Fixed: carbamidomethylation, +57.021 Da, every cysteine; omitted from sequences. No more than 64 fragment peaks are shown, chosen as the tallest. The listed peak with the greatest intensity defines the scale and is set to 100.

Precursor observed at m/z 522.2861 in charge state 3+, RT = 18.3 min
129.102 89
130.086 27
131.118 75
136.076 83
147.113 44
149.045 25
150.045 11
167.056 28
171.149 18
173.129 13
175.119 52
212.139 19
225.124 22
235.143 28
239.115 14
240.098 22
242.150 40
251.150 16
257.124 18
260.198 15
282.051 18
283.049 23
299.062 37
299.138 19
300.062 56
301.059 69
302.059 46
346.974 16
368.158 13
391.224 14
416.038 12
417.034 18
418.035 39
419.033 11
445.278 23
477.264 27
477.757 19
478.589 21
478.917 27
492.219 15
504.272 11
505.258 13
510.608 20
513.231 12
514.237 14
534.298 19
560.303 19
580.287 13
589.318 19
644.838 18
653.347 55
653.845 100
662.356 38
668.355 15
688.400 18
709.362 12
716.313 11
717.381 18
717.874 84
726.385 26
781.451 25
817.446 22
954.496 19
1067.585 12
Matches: {"LQQQLHEKDANLK": "firm"}
Modified residues: none
Formula: C67H113N21O22
Calculated mass: 1563.8369 Da
Precursor error: -0.3 ppm
Explained intensity: 41%
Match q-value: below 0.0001
Protein match: B30.2/SPRY domain-containing protein (si:ch211-14a17.10, A0A8P4GA14)
Location: 1333-1345
Protein's organism: Dicentrarchus labrax
Precursor neutral mass: 1563.836 Da
Order not shown by the fragments: A10-N11
Explained peaks: y1-H2O = 129.102, y1-NH3 = 130.086, y1 = 147.113, b2-NH3 = 225.124, b2 = 242.150, y2 = 260.198, y4 = 445.278, y8^2 = 477.757, y9^2 = 534.298, y5 = 560.303, y10-H2O^2 = 589.318, y11-H2O^2 = 653.347, y11-NH3^2 = 653.845, y11^2 = 662.356, y6 = 688.400, y12-H2O^2 = 717.381, y12-NH3^2 = 717.874, y12^2 = 726.385, y7 = 817.446, y8 = 954.496, y9 = 1067.585

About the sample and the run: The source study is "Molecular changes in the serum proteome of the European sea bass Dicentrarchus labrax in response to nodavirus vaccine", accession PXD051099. The analysed material came from Dicentrarchus labrax. Serum proteins run briefly into SDS-PAGE, excised as a single band, trypsin digested; peptides separated by reverse-phase nanoLC (Vanquish Neo) and analysed label-free on an Orbitrap Exploris 480. Experimental condition: material: blood serum. Digestion was done with trypsin. For these measurements the instrument was Orbitrap Exploris 480.